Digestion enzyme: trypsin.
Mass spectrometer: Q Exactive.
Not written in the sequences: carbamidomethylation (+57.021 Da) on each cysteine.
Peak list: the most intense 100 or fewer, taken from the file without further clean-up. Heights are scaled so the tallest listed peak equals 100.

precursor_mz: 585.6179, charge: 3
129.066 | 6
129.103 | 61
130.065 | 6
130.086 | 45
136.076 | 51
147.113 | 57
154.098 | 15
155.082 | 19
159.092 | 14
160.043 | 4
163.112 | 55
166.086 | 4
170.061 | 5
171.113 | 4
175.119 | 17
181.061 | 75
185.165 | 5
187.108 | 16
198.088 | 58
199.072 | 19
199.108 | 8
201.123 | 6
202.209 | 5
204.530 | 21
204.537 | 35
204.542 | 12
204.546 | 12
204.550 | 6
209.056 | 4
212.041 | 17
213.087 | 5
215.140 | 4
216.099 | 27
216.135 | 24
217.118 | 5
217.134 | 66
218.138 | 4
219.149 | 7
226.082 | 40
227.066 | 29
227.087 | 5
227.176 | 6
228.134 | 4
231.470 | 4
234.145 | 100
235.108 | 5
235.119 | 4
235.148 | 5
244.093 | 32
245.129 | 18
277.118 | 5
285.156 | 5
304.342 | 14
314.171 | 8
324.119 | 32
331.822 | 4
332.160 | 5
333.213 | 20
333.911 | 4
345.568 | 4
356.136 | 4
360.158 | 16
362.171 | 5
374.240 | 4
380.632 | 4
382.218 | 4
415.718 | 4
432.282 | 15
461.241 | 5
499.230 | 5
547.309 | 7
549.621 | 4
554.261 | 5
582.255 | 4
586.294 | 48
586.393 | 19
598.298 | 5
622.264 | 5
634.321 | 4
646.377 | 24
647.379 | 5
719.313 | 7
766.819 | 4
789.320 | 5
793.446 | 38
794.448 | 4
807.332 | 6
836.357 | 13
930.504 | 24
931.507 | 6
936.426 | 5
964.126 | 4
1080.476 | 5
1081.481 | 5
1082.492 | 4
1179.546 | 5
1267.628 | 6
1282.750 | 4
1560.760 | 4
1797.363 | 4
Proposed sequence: QDPFSSYHFVDVVSK (firm)
Monoisotopic mass: 1753.8312 Da | Mass error: +0.4 ppm | Stretches of unproven order: Q1-D2, P3-F4, S5-Y7
Peaks accounted for:
129.10	y1-H2O
130.09	y1-NH3
136.08	Imm-Y
147.11	y1
187.11	internal VS
213.09	internal DP
216.10	a2
216.14	y2-H2O
217.12	y2-NH3
217.13	internal PF-CO
218.14	internal PF-CO M+1
226.08	b2-H2O
227.07	b2-NH3
227.09	b2-H2O M+1
234.15	y2
235.11	internal FS
235.15	y2 M+1
244.09	b2
245.13	internal PF
314.17	internal VDV
324.12	b3-NH3
332.16	internal PFS
333.21	y3
360.16	internal DPF
362.17	internal FVD
432.28	y4
461.24	internal FVDV
499.23	internal HFVD
547.31	y5
582.26	internal PFSSY
634.32	y11^2
646.38	y6
647.38	y6 M+1
719.31	internal PFSSYH
793.45	y7
794.45	y7 M+1
807.33	b7-H2O
930.50	y8
931.51	y8 M+1
1267.63	y11